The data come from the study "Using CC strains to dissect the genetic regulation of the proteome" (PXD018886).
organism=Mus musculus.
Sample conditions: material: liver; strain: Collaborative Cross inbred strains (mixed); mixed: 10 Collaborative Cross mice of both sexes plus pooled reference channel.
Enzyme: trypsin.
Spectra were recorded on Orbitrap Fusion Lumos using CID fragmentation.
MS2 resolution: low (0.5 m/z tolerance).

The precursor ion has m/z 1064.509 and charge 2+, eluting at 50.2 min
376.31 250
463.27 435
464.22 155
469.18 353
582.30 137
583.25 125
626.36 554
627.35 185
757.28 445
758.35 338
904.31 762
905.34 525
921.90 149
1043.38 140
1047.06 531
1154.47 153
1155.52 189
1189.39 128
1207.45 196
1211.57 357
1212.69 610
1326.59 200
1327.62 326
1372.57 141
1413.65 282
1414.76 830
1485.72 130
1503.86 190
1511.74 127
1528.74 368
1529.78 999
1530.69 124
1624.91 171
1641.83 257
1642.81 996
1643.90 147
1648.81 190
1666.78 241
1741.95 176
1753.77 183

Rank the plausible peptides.
NTATVLDSDGSYFMYSK[TMT6plex]
Probability: 0.99

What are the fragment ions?
904.31 (y(5)+); 626.36 (y(3)+); 905.34 (y(5)+ isotope); 757.28 (y(4)+); 463.27 (y(2)+); 1528.74 (y(11)+); 1211.57 (y(8)+); 469.18 (b(5)-H2O+); 1413.65 (y(10)+); 1641.83 (y(12)+); 376.31 (y(1)+); 1326.59 (y(9)+); 1207.45 (b(12)-NH3+); 1648.81 (b(15)-NH3+); 627.35 (y(3)+ isotope); 464.22 (y(2)+ isotope); 1154.47 (y(7)+); 921.90 (y(14)++); 1043.38 (b(11)-H2O+); 582.30 (b(6)-H2O+); 1485.72 (b(14)-NH3+)

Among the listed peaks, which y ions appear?
y1, y2, y3, y4, y5, y7, y8, y9, y10, y11, y12 and y14.

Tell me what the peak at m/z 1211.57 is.
The peak at m/z 1211.57 is assigned to y(8)+, which represents the last 8 residues (GSYFMYSK), charge 1+.

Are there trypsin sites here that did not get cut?
There are none.